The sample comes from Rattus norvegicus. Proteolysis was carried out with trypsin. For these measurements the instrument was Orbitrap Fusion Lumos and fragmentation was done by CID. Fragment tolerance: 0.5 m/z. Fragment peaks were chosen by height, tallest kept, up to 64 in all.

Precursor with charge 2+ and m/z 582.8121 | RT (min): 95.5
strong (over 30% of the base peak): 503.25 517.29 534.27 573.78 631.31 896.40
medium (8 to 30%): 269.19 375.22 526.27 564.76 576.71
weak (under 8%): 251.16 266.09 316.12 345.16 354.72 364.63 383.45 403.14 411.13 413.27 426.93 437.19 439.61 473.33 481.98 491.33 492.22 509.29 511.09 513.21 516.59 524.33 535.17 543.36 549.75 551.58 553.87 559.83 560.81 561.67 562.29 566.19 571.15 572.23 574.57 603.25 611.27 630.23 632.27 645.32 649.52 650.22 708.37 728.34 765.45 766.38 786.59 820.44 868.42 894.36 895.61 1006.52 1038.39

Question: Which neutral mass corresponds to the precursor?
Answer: 1163.610 Da = 2 × (m/z − 1.00728).

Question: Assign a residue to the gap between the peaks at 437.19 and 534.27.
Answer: The difference is 97.08, which corresponds to proline (P), residue mass 97.05.

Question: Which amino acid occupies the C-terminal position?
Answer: Leucine or isoleucine [L/I].

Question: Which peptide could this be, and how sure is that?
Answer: (+229.16)-DSAQPPAHL
ID confidence: 99%

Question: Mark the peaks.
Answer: b4 631.31, b8(2+) 517.29, y5 534.27, b7 896.40, b3 503.25, precursor-H2O(2+) 573.78, y2 269.19, b5 728.34, y4 437.19, a4 603.25, b1 345.16, y2-H2O 251.16, b4 iso1 632.27, y8 820.44, a7 868.42, y5 iso1 535.17, y6-NH3 645.32

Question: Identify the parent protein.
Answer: Copper chaperone for superoxide dismutase (Ccs, Q9JK72), residues 266 to 274.

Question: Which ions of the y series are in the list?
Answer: y2, y4, y5 and y8.

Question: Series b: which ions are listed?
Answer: b1, b3, b4, b5, b7 and b8.